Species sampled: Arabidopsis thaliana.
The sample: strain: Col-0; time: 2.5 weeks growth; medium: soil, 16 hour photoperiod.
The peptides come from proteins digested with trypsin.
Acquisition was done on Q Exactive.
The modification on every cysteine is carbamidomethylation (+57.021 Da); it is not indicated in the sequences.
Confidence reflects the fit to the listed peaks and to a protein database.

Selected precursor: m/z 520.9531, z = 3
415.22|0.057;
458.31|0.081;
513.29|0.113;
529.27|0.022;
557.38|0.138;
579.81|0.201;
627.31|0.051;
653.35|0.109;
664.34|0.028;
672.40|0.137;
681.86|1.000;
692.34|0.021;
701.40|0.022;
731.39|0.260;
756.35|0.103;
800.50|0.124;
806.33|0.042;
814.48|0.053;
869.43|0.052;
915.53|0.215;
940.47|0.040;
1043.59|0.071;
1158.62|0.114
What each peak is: y4 458.31, y9-18^2 513.29, y5 557.38, y10^2 579.81, y11^2 653.35, y6 672.40, y12^2 681.86, y13^2 731.39, y7 800.50, y8 915.53, y9 1043.59, y10 1158.62
Assignment: VVGFDQDKDVAVLR (prob. 0.99)
Elemental formula: C69H113N19O22
Monoisotopic mass: 1559.8308 Da
Precursor error: +4.3 ppm
Explained intensity: 84%
Bonds covered: 10 of 13